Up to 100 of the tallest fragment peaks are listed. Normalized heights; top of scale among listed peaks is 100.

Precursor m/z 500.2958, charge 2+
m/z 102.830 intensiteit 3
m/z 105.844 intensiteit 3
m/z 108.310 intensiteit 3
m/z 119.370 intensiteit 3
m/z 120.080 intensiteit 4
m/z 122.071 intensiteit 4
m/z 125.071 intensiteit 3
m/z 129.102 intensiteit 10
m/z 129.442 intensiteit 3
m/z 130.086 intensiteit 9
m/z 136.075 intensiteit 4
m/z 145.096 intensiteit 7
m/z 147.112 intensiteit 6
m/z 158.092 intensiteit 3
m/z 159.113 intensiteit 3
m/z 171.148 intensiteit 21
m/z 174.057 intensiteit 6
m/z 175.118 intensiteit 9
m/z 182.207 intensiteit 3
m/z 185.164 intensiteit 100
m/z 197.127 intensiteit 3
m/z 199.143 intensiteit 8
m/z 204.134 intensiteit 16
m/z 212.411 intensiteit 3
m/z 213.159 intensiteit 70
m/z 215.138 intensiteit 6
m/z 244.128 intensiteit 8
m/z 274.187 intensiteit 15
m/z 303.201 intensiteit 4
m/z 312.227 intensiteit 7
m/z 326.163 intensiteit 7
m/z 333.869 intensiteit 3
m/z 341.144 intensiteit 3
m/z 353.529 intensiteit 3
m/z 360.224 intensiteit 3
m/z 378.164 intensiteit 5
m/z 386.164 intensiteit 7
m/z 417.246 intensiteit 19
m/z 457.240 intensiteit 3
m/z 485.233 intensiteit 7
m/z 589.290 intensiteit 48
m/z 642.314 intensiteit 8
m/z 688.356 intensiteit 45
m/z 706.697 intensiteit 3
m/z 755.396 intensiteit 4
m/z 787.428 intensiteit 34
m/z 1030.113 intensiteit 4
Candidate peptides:
* IVVVGDGGVGK	secure
Molecular formula: C44H78N12O14 | Error: +1.0 ppm | Matched intensity: 72% | Bonds covered: 8 of 10 | Residues the ladder does not order: I1-V2, G5-D6
Peak identities:
y1: 147.112
y2: 204.134
y3: 303.201
y4: 360.224
y5: 417.246
y7: 589.290
y8: 688.356
y9: 787.428
b2: 213.159
b3: 312.227
y1-H2O: 129.102
y1-NH3: 130.086
a2: 185.164
internal VV-CO: 171.148
internal VV: 199.143

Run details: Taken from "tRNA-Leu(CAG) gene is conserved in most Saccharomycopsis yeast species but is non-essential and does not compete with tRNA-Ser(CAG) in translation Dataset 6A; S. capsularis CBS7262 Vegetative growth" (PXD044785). Sample species: Saccharomycopsis capsularis. Conditions of this sample: strain: CBS7262; material: cells; time: vegetative growth, 3 days; medium: YPD agar. Digestion was done with trypsin. The mass spectrometer was Q Exactive. Processing: isotope clusters collapsed and converted to charge 1; other peaks left as measured.